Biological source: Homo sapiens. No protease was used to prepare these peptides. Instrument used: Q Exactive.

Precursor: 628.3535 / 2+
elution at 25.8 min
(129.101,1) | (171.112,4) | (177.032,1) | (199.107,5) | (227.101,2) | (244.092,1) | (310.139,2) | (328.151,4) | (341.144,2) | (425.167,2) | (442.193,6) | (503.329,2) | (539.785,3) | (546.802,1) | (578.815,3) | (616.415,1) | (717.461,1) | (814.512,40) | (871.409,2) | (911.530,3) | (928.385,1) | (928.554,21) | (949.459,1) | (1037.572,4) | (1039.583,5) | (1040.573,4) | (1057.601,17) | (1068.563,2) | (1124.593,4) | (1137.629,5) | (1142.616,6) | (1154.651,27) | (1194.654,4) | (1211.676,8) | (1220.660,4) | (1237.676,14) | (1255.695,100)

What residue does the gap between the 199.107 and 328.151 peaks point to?
It works out to 129.044, which fits glutamate (E) (residue mass 129.043).

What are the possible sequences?
TPENPTIRKSL
Posterior probability: 99%
Other possibilities: n/a

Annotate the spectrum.
503.33 = y4; 616.42 = y5; 717.46 = y6; 814.51 = y7; 928.55 = y8; 1057.60 = y9; 1154.65 = y10; 199.11 = b2; 328.15 = b3; 442.19 = b4; 1037.57 = b9; 911.53 = y8-NH3; 1039.58 = y9-H2O; 1040.57 = y9-NH3; 1137.63 = y10-NH3; 310.14 = b3-H2O; 425.17 = b4-NH3; 171.11 = a2; 1255.70 = p; 227.10 = int(PE); 244.09 = int(EN); 341.14 = int(PEN)

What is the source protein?
DnaJ homolog subfamily C member 13 (DNAJC13, O75165), residues 1599 to 1609.

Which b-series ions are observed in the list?
b2, b3, b4 and b9.

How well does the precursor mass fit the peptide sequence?
Since the calculated m/z is 628.3539, the error works out to -0.6 ppm.